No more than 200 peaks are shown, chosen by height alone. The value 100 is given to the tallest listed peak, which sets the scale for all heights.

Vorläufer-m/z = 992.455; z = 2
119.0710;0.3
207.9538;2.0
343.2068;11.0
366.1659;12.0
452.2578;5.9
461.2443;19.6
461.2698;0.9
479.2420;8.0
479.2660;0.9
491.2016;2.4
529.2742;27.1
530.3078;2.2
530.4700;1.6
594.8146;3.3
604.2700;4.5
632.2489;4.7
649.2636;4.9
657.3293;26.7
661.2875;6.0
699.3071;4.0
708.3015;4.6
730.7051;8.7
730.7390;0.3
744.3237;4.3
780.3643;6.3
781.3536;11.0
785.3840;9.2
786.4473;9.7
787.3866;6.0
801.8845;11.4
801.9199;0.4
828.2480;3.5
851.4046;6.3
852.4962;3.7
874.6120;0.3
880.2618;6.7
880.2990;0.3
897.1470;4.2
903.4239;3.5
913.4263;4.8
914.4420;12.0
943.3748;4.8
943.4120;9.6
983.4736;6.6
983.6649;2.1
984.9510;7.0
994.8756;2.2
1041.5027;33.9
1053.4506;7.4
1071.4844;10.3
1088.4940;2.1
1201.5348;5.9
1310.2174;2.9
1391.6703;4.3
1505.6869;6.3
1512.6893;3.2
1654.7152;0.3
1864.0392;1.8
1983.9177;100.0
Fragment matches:
y3	343.2068
b3	366.1659
b4-H2O	461.2443
b4	479.2420
y5	529.2742
y6	657.3293
y12-H2O^2+	744.3237
b6	780.3643
y7	785.3840
y14-H2O^2+	851.4046
b7	943.4120
p-H2O^2+	983.4736
y9	1041.5027
b8-H2O	1053.4506
b8	1071.4844
y12	1505.6869
b12	1512.6893
p	1983.9177
Peptide: TYTIDWYQQQQGEAPR
Posterior probability: 99%
Competing matches: -
Explained intensity: 65% | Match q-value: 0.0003 | Order not shown by the fragments: T1-T3, D5-W6, A14-R16

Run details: Proteins were digested with trypsin.